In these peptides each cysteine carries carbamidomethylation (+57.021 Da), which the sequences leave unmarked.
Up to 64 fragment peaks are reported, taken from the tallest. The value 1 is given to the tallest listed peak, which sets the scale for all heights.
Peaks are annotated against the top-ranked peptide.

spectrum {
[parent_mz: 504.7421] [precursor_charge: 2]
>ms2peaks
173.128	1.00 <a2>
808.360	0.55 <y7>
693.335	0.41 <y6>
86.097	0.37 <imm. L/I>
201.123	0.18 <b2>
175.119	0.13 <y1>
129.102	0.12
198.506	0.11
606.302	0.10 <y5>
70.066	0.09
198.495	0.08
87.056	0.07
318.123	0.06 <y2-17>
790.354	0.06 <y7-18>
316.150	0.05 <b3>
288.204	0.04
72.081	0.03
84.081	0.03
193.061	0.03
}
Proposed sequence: SLDSTGLCR
Posterior probability: 99%
Not ruled out: none
Modifications: only the fixed ones | Chemical formula: C39H69N13O16S | Theoretical neutral mass: 1007.4706 Da | Matched intensity: 83% | Measured neutral mass: 1007.470 Da | Specificity: one end was not made by the enzyme | Order not fixed by the main ion series: S1-L2, T5-C8

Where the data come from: Organism(s): Rattus norvegicus. Conditions of this sample: method: nanoLC-MS/MS, data-dependent acquisition, label-free. Digestion enzyme: trypsin.